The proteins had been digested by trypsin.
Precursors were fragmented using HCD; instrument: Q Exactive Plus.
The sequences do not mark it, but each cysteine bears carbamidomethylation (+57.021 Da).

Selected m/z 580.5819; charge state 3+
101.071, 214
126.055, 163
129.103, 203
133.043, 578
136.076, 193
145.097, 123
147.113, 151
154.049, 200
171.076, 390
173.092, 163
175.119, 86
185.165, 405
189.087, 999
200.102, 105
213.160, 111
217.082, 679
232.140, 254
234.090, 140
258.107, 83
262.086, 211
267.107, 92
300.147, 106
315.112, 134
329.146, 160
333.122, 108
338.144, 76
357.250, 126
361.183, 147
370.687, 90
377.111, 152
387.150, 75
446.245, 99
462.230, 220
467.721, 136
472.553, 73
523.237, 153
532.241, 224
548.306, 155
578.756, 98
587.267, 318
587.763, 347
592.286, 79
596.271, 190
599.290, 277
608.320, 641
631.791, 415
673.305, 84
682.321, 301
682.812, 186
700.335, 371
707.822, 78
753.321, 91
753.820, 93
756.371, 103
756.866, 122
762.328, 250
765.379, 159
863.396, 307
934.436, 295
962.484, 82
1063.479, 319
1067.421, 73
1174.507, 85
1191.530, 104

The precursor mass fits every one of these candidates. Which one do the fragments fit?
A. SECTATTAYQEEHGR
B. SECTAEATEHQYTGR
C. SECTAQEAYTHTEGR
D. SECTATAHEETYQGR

Result: C, SECTAQEAYTHTEGR.

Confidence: 99%
Fragment annotation:
immonium Q: 101.07
immonium C(cam): 133.04
immonium Y: 136.08
int(TA-CO): 145.10
int(TA): 173.09
y1: 175.12
a2: 189.09
int(AQ): 200.10
b2: 217.08
y2: 232.14
int(CT-CO): 234.09
int(QE): 258.11
int(CT): 262.09
y5++: 300.15
int(CTA-H2O): 315.11
int(AQE): 329.15
int(CTA): 333.12
y3: 361.18
b3: 377.11
y4: 462.23
y8++: 467.72
y9-H2O++: 523.24
y9++: 532.24
y10-H2O++: 587.27
y10-NH3++: 587.76
y10++: 596.27
y5: 599.29
y11++: 631.79
y12-H2O++: 673.31
y12++: 682.32
y6: 700.34
y13-H2O++: 753.32
y13-NH3++: 753.82
y13++: 762.33
y7: 863.40
y8: 934.44
y9: 1063.48
y10-NH3: 1174.51
y10: 1191.53